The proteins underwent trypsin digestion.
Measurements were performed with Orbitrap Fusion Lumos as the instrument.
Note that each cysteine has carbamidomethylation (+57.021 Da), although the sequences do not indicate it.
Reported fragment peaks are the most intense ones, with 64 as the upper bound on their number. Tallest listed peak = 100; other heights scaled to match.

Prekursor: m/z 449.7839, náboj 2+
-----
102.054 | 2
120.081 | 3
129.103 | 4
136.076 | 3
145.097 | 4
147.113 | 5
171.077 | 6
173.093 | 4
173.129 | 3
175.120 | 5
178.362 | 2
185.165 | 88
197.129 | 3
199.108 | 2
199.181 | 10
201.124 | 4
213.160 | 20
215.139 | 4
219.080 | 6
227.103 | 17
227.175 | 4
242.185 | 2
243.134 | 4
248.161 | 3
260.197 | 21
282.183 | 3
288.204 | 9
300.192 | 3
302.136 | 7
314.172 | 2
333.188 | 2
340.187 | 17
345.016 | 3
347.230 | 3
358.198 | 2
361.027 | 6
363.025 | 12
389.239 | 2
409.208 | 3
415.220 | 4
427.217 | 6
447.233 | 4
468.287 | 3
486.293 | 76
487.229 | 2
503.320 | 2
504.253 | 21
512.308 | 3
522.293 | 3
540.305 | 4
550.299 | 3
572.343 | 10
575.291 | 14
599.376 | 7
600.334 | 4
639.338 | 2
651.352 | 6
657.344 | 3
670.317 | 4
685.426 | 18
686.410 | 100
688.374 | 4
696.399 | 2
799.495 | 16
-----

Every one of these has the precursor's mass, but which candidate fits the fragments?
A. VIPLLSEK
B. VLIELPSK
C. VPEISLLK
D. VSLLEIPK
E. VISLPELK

VISLPELK, candidate E. b and y ions with a match: 4 for A, 4 for B, 4 for C, 5 for D and 9 for E.

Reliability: confident
Annotated peaks: 102.054 immonium E | 129.103 y1-H2O | 147.113 y1 | 173.129 int(IS-CO) | 185.165 a2 | 199.108 int(PE-CO) | 201.124 int(IS) | 213.160 b2 | 215.139 int(EL-CO) | 227.103 int(PE) | 242.185 y2-H2O | 243.134 int(EL) | 260.197 y2 | 282.183 b3-H2O | 300.192 b3 | 340.187 int(LPE) | 389.239 y3 | 427.217 int(SLPE) | 468.287 y4-H2O | 486.293 y4 | 599.376 y5 | 686.410 y6 | 799.495 y7